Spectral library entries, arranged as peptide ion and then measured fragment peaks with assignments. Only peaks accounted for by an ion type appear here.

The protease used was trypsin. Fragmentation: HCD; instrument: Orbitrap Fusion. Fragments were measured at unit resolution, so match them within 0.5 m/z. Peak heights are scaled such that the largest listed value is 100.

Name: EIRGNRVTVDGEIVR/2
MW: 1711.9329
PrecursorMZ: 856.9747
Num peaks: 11
175.12 4 y1
387.27 2 y3
573.34 16 y5
574.31 4 y5+i
783.64 3 y14-H2O^2
792.61 6 y14^2
848.17 100 precursor-H2O^2
1122.58 1 b10-H2O
1123.48 2 b10-NH3
1140.52 8 b10
1141.54 4 b10+i
Posterior probability: 99%

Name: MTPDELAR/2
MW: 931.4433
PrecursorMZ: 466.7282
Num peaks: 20
175.13 23 y1
205.11 39 a2
215.20 7 b2-H2O
233.09 17 b2
246.15 7 y2
342.15 10 y3-NH3
350.73 80 y6^2
359.20 12 y3
401.27 7 y7^2
488.25 34 y4
489.27 7 y4+i
585.32 4 y5-H2O
603.28 44 y5
604.23 8 y5+i
683.27 4 y6-NH3
700.26 100 y6
701.25 25 y6+i
741.31 4 b7-NH3
801.37 8 y7
802.35 3 y7+i
Posterior probability: 99%

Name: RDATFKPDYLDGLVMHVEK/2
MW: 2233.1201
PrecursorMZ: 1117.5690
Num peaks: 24
136.02 30 imm Y
147.05 22 y1
272.10 29 b2
276.25 18 y2
375.28 39 y3
512.30 45 y4
643.27 35 y5
719.44 30 b6
796.63 23 b14^2
894.54 20 y8-H2O
912.42 56 y8
930.40 88 b16^2
931.43 54 b8
979.98 72 b17^2
1044.54 84 b18^2
1108.78 100 precursor-H2O^2
1303.56 29 y11
1322.61 54 b11
1323.56 28 b11+i
1515.65 27 y13
1591.68 21 b14
1592.81 19 b14+i
1722.84 23 b15
1723.81 17 b15+i
Posterior probability: 99%

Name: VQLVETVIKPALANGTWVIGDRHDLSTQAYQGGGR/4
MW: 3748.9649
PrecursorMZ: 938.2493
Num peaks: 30
136.06 9 imm Y
159.03 7 imm W
211.11 14 b2-NH3
228.11 63 b2
341.16 39 b3
440.27 9 b4
637.29 10 y6
708.31 8 y7
751.37 6 b7-H2O
773.62 10 y14^2
859.35 23 y16^2
914.27 19 y26^3
916.14 26 y17^2
957.07 23 y27^3 or y18-NH3^2
965.68 38 y18^2
1027.69 10 y29^3
1058.70 28 y19^2
1061.45 31 y30^3
1104.35 42 y31^3
1137.59 73 y11 or y21^2
1175.24 100 y33^3
1217.90 8 y34^3
1230.36 11 y23^2
1286.78 5 y24^2
1322.35 5 y25^2
1362.75 11 b13
1370.90 89 y26^2
1371.56 29 y13-H2O
1434.94 12 y27^2
1491.55 7 y28^2
Posterior probability: 99%

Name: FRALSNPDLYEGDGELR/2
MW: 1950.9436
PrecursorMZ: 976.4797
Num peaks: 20
175.16 31 y1
287.14 14 b2-NH3
288.14 38 y2
304.19 10 b2
474.24 100 y4
488.23 10 b4
646.32 22 y6
689.32 24 b6
901.40 54 b8
967.67 36 precursor-H2O^2
1051.43 51 y9
1052.38 16 y9+i
1177.42 11 b10
1263.49 25 y11
1264.46 14 y11+i
1306.51 18 b11
1464.59 16 y13
1478.64 51 b13
1479.64 32 b13+i
1664.70 18 b15
Posterior probability: 99%